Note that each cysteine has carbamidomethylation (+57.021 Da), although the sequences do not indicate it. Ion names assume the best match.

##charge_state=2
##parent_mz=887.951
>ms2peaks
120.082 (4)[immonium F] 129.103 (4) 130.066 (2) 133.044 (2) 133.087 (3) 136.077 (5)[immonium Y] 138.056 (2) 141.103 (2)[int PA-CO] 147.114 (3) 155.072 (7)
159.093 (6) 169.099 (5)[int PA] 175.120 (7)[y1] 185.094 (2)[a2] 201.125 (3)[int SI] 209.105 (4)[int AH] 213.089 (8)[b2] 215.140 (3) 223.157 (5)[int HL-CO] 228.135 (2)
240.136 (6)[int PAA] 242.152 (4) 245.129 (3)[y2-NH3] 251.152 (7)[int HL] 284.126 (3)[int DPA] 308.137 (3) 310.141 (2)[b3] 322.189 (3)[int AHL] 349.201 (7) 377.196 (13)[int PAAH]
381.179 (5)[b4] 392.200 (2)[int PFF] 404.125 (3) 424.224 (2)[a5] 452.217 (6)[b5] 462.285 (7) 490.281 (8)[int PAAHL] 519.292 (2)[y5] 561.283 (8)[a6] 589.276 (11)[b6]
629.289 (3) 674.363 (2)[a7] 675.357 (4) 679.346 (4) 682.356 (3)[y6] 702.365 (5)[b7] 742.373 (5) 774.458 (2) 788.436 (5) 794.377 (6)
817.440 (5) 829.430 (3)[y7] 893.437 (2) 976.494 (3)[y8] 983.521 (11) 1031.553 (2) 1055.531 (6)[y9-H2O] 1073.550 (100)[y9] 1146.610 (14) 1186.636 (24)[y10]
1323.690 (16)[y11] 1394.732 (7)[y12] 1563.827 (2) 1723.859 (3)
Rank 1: PDPAAHLPFFYGSISR, probability 0.99
Mods: none | Monoisotopic mass: 1773.8839 Da | Share of listed intensity explained: 70% | Cleavages seen: 11 of 15 | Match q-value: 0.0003 | From protein: Tyrosine-protein kinase ZAP-70 (ZAP70, P43403) | Organism: Homo sapiens | Measured neutral mass: 1773.887 Da

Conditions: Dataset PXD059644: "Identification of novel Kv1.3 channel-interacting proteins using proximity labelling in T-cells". Sample source (organism): Homo sapiens. Conditions of this sample: strain: Jurkat clone E6-1; material: cells; medium: RPMI-1640 with 10% FBS. Digested with trypsin. Measured on Q Exactive. Note that fragments of known charge are reported as if singly charged.